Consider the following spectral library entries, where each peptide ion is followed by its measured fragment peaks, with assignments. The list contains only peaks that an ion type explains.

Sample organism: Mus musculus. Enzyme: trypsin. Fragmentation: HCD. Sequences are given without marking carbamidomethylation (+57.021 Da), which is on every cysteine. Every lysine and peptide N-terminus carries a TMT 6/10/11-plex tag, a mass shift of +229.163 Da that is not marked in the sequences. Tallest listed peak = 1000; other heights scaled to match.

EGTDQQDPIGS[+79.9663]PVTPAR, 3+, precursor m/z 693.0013
1. 101.072 (281) <Imm-Q>
2. 102.056 (62) <Imm-E>
3. 158.093 (48) <y1-NH3>
4. 169.098 (54) <internal-PA>
5. 175.120 (271) <y1>
6. 183.150 (571) <internal-PI-CO>
7. 185.093 (60) <internal-DP-CO>
8. 211.145 (142) <internal-PI>
9. 213.088 (62) <internal-DP>
10. 230.171 (294) <tag ion>
11. 244.094 (177) <internal-DQ>
12. 298.177 (48) <internal-PVT>
13. 326.184 (193) <y3-NH3>
14. 331.218 (80) <a1>
15. 343.210 (408) <y3>
16. 359.213 (217) <b1>
17. 383.715 (81) <y8-H3PO4^2>
18. 416.235 (170) <b2>
19. 427.231 (49) <y4-NH3>
20. 444.258 (188) <y4>
21. 489.288 (112) <a3>
22. 499.272 (108) <b3-H2O>
23. 517.283 (340) <b3>
24. 543.327 (85) <y5>
25. 632.310 (1000) <b4>
26. 640.379 (480) <y6>
27. 709.401 (74) <y7-H3PO4>
28. 732.376 (70) <a5>
29. 760.369 (273) <b5>
30. 766.422 (699) <y8-H3PO4>
31. 860.434 (75) <a6>
32. 879.505 (134) <y9-H3PO4>
33. 888.429 (115) <b6>
34. 976.559 (339) <y10-H3PO4>
35. 977.563 (414) <y10-H3PO4+i>
36. 986.433 (78) <b7-NH3>
37. 1003.456 (406) <b7>
Est. probability: 99%

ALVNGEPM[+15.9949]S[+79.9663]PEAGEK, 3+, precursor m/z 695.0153
1. 102.056 (147) <Imm-E>
2. 187.072 (75) <internal-GE>
3. 199.108 (156) <internal-EP-CO>
4. 227.103 (240) <internal-EP>
5. 230.171 (1000) <tag ion>
6. 245.096 (380) <internal-PM[+15.9949]>
7. 273.213 (204) <a1>
8. 298.141 (79) <internal-PEA>
9. 301.208 (550) <b1>
10. 376.277 (545) <y1>
11. 386.298 (83) <a2>
12. 412.095 (154) <internal-PM[+15.9949]S[+79.9663]>
13. 414.293 (825) <b2>
14. 505.319 (91) <y2>
15. 513.361 (588) <b3>
16. 562.342 (906) <y3>
17. 627.405 (301) <b4>
18. 633.379 (883) <y4>
19. 684.426 (496) <b5>
20. 744.412 (164) <y5-H2O>
21. 762.421 (176) <y5>
22. 785.475 (536) <a6>
23. 813.469 (957) <b6>
24. 859.472 (193) <y6>
25. 910.525 (56) <b7>
26. 928.494 (87) <y7-H3PO4>
Est. probability: 99%